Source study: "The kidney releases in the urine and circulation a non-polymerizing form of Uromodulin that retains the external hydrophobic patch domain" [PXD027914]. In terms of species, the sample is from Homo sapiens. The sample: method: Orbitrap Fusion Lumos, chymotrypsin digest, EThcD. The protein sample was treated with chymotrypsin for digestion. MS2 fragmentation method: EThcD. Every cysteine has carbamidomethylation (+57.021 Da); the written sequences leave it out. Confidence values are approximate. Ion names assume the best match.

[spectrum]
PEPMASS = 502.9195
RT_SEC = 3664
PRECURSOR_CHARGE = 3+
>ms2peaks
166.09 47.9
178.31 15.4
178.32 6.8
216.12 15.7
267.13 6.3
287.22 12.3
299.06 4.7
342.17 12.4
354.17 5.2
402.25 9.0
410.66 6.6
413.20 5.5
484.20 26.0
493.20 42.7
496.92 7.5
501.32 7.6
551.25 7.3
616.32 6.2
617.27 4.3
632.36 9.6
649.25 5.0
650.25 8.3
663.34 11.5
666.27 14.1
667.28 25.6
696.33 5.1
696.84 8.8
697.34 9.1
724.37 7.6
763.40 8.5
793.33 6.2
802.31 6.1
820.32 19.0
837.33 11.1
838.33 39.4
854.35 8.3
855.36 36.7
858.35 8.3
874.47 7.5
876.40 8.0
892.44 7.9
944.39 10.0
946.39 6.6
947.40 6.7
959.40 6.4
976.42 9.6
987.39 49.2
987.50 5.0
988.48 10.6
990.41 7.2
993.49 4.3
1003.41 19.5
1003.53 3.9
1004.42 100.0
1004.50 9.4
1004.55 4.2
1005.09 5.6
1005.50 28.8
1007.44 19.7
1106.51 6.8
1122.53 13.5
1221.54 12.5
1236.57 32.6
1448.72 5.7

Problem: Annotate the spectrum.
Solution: 402.25 y3 +NRL; 1122.53 y9; 616.32 z5; 876.40 z7 +ME; 1007.44 z8 +M; 1106.51 z9 +V; 1221.54 z10 +D; 287.22 c2 +RL; 501.32 c4 +DV; 632.36 c5 +M; 763.40 c6 +M; 892.44 c7 +E; 993.49 c8 +T; 1236.57 c10 +EN; 696.84 c11(2+) +R; 496.92 p-H2O(3+); 697.34 c11(2+)+i

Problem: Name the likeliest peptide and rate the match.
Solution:
#1 RLDVMMETENRL | 0.99

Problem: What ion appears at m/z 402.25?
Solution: m/z 402.25 is identified as y3, representing the last 3 residues (NRL), charge 1+.